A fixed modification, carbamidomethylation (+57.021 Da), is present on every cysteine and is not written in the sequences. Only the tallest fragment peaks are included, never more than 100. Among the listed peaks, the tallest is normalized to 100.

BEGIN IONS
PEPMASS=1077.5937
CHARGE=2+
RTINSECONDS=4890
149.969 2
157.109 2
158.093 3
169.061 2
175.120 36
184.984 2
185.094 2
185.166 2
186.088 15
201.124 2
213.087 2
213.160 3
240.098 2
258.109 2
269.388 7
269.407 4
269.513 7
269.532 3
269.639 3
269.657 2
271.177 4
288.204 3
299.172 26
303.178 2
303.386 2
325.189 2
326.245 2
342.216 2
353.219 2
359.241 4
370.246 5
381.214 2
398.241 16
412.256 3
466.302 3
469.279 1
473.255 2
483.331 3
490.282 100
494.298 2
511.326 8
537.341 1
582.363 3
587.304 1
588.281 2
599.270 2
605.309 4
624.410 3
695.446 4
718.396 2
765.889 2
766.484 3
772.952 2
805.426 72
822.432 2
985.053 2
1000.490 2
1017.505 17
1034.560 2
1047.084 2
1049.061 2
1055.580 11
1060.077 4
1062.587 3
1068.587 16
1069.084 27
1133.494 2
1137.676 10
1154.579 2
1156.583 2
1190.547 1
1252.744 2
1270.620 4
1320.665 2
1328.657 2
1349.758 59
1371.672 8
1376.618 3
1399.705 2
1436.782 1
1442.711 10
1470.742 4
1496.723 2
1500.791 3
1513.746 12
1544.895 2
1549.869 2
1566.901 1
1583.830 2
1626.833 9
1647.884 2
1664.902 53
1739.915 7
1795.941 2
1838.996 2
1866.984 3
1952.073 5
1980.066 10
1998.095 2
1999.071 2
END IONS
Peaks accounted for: 175.12 -> y1 +R, 288.20 -> y2 +L, 359.24 -> y3 +A, 490.28 -> y4 +M, 605.31 -> y5 +D, 718.40 -> y6 +I, 805.43 -> y7 +S, 1017.51 -> y9 +PD, 587.30 -> y10(2+) +R, 765.89 -> y14(2+), 822.43 -> y15(2+) +L, 985.05 -> y18(2+) +LVI, 186.09 -> b2 +GQ, 299.17 -> b3 +L, 398.24 -> b4 +V, 511.33 -> b5 +I, 624.41 -> b6 +L, 695.45 -> b7 +A, 766.48 -> b8 +A, 1137.68 -> b11 +TNR, 1349.76 -> b13 +PD, 1436.78 -> b14 +S, 1549.87 -> b15 +I, 1664.90 -> b16 +D, 1795.94 -> b17 +M, 1866.98 -> b18 +A, 1980.07 -> b19 +L, 157.11 -> y1-18, 342.22 -> y3-17, 473.26 -> y4-17, 588.28 -> y5-17, 1156.58 -> y10-17, 1270.62 -> y11-17, 1371.67 -> y12-17, 1442.71 -> y13-17, 1513.75 -> y14-17, 1626.83 -> y15-17, 1739.92 -> y16-17, 1839.00 -> y17-17, 1952.07 -> y18-17, 169.06 -> b2-17, 381.21 -> b4-17, 494.30 -> b5-17, 1647.88 -> b16-17, 158.09 -> a2, 271.18 -> a3, 370.25 -> a4, 483.33 -> a5, 1068.59 -> parent-18(2+), 1069.08 -> parent-17(2+), 185.09 -> internal PD-28, 185.17 -> internal LV-28, 201.12 -> internal SI, 213.09 -> internal PD, 213.16 -> internal LV, 326.25 -> internal LVI
Match: GQLVILAATNRPDSIDMALR (confidence 99%)
Mods: none; Calculated monoisotopic mass: 2153.1627 Da; Matched intensity: 84%; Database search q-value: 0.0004; Observed mass: 2153.173 Da

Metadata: The biological material was derived from Methanococcus maripaludis. Enzymatic digestion was performed using trypsin. For these measurements the instrument was Q Exactive and fragmentation was done by HCD.